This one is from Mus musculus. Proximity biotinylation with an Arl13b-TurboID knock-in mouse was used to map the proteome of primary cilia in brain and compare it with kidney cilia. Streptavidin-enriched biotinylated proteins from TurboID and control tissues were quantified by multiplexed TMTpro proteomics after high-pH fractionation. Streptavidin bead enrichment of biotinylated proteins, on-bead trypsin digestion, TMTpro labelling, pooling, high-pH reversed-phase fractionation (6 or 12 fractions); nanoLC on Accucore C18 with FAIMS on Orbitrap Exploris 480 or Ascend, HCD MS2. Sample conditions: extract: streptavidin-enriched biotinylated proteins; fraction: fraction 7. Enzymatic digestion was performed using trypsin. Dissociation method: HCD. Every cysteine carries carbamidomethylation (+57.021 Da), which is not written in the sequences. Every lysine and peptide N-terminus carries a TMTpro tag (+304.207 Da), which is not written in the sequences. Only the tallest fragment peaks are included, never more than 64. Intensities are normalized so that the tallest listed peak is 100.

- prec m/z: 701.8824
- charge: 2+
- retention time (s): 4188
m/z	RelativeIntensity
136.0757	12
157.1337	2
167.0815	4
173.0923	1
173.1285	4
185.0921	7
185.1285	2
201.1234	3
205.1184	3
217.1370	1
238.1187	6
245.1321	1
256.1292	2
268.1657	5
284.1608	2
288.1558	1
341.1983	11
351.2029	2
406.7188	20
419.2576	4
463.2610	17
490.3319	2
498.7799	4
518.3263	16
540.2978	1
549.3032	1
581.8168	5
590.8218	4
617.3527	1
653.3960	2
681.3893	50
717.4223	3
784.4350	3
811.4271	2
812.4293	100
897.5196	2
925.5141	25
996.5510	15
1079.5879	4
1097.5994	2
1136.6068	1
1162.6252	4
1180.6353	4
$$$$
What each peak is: y2 +VS (205.1184), b1 +N (419.2576), b2 +V (518.3263), b3 +Y (681.3893), b4 +M (812.4293), b5 +L (925.5141), b6 +A (996.5510), b7 +T (1097.5994), y3-H2O (288.1558), b7-H2O (1079.5879), b8-H2O (1180.6353), a2 (490.3319), a3 (653.3960), a4 (784.4350), a5 (897.5196), int LA-CO (157.1337), int AT (173.0923), int TV-CO (173.1285), int LA (185.1285), int TV (201.1234), int ML-CO (217.1370), int ML (245.1321), Imm-Y (136.0757)
Candidate: NVYMLATTVS
Probability correct: 99%
Mass error: +0.3 ppm; Neutral mass: 1401.750 Da; Specificity: one end was not made by the enzyme